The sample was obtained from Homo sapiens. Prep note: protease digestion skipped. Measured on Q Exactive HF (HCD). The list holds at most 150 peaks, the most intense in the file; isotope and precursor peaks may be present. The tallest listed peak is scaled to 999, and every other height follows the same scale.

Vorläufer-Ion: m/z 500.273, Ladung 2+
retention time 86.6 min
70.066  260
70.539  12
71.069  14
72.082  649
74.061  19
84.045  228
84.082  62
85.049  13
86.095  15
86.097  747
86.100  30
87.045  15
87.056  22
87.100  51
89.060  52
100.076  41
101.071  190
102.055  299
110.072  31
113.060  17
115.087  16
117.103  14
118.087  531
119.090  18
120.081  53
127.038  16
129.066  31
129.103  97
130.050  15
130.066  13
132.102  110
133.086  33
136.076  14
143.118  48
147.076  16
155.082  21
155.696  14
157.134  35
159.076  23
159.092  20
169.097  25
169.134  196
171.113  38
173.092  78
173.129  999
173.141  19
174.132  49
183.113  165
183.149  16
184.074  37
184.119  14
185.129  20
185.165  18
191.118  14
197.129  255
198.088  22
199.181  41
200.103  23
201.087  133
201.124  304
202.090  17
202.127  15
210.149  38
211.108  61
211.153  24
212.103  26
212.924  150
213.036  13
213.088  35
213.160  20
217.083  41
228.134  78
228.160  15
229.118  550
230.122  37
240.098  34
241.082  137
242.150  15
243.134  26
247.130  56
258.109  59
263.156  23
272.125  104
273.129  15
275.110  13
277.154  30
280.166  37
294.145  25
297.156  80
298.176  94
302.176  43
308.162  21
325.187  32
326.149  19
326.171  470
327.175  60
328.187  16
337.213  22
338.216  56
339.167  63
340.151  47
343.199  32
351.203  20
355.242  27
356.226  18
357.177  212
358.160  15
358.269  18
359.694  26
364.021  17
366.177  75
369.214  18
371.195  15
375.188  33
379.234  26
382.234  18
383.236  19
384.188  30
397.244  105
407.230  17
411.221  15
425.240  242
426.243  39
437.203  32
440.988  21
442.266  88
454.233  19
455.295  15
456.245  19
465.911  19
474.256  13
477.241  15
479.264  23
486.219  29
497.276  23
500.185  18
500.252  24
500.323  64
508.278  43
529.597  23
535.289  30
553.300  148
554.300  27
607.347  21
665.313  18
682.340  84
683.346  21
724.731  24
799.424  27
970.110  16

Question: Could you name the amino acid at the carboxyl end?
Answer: That is valine (V).

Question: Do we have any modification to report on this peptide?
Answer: No, none to report.

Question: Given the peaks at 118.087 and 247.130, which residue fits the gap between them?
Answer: The gap amounts to 129.043; the matching residue is glutamate (E) at residue mass 129.043.

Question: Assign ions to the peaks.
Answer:
ion	m/z
a2	173.129
imm L/I	86.097
imm V	72.082
y2-18	229.118
y1	118.087
int PVE	326.171
b2	201.124
imm E	102.055
imm P	70.066
int PV	197.129
int PVEV	425.240
imm E-18	84.045
y3-18	357.177
int PV-28	169.134
imm Q	101.071
b2-18	183.113
int PVEVQ	553.300
b4	397.244
b3	298.176
int PVEVQE	682.340
int VQ	228.134
int PVE iso1	327.175
int QE	258.109
y2	247.130
a2 iso1	174.132
b5-18	508.278
y1-18	100.076
int PVEV iso1	426.243
y2-18 iso1	230.122
b3-18	280.166
int QE-18	240.098
y3	375.188
int EVQE	486.219
y7	799.424
int PVEVQ iso1	554.300
b4-18	379.234
int PVEVQE iso1	683.346
b6-18	607.347
int PVE-18	308.162
y4-18	456.245
y1 iso1	119.090
int VEV	328.187
y3-17	358.160
b2 iso1	202.127
b2-18 iso1	184.119
imm P iso1	71.069
y4	474.256
imm E-18 iso1	85.049

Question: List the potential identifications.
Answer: SLPVEVQEV (confidence 99%)

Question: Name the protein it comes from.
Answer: Regulation of nuclear pre-mRNA domain-containing protein 1A (RPRD1A, Q96P16), residues 189 to 197.

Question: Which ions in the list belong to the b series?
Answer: b2, b3 and b4.

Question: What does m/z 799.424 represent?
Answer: The ion at m/z 799.424 is y7, corresponding to the last 7 residues (PVEVQEV), charge 1+.

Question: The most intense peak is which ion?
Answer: The signal at m/z 173.129 corresponds to a2, namely the first 2 residues (SL), charge 1+, minus CO.